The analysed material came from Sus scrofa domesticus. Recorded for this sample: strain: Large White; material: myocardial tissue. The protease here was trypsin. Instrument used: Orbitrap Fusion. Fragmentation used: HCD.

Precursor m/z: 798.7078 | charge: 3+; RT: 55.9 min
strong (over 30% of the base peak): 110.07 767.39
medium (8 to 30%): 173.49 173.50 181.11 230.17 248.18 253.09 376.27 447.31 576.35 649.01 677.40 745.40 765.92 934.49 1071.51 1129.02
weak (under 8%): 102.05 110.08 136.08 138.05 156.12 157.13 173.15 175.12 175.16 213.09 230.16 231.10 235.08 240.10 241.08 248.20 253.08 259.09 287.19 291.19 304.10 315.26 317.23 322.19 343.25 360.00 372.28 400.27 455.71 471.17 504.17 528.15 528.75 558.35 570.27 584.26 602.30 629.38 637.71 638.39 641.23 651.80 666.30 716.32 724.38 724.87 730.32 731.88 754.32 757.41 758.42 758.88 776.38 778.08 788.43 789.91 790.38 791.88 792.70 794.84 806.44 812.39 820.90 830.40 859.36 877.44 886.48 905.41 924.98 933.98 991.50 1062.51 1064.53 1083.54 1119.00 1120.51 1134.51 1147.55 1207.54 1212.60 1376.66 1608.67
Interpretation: HDC[+57.0215]DLLREQYEEETEAK[+229.1629]
ID confidence: very high, 99%
Elemental formula: C97[13C]4H157N26[15N]O38S | Monoisotopic mass: 2393.1008 Da | Intensity explained: 48% | Cleavages seen: 15 of 16 | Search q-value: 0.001 | Precursor neutral mass: 2393.102 Da
Labelled peaks: immonium H (110.07), b2 (253.09), tag ion (230.17), y2 (447.31), y1 (376.27), y15^2 (1071.51), y16^2 (1129.02), y13^2 iso1 (934.49), y4 (677.40), y3 (576.35), b9^2 (584.26), y13^2 (933.98), y5 (806.44), b12^2 (794.84), b4 (528.15), y14^2 (991.50), immonium Y (136.08), b11^2 (730.32), y12^2 (877.44), y16-NH3^2 (1120.51), b6 (754.32), b5 (641.23), y7 (1064.53), y11^2 (820.90), b2-H2O (235.08), prec-H2O^3 (792.70), b13^2 (859.36), internal EE (259.09), y5-H2O (788.43), y15-H2O^2 (1062.51), internal ET (231.10), b7^2 (455.71), y13-H2O^2 (924.98), internal EE-H2O (241.08), y11-NH3^2 (812.39), immonium E (102.05), y3-H2O (558.35), internal ET-H2O (213.09), internal DC[+57.0215]DL (504.17)